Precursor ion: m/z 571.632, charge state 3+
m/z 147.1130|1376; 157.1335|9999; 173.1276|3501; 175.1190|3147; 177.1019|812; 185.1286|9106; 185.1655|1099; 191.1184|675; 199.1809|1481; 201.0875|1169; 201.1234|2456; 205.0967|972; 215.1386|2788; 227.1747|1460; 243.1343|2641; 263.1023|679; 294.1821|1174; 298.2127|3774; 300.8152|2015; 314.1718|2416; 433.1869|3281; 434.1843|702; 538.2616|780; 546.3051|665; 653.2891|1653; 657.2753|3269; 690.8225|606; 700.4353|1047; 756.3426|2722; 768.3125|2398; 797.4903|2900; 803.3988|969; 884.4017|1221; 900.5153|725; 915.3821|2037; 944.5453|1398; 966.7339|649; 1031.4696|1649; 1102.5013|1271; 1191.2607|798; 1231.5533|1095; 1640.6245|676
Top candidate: ALLALEAFQVSHPC[Carbamidomethyl]R[Deamidated] - 35%
Peak assignments: a2 157.1335, b2 185.1286, int LL-CO 199.1809, int EA 201.0875, int LE-CO 215.1386, int LL 227.1747, int LE 243.1343, b3 298.2127, int ALE 314.1718, y3 433.1869, y7-NH3^2+ 434.1843, y5 657.2753, y6 756.3426, y7 884.4017, y8 1031.4696, y9 1102.5013, y10 1231.5533

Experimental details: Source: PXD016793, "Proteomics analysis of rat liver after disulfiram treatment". Sample: Rattus norvegicus. The sample: strain: Sprague-Dawley; material: liver; treatment: none (standard diet alone); dose: 0 mg/kg body weight; medium: standard diet; time: 12 weeks. The protease used was trypsin. The measurements used Q Exactive as the mass spectrometer and HCD for fragmentation.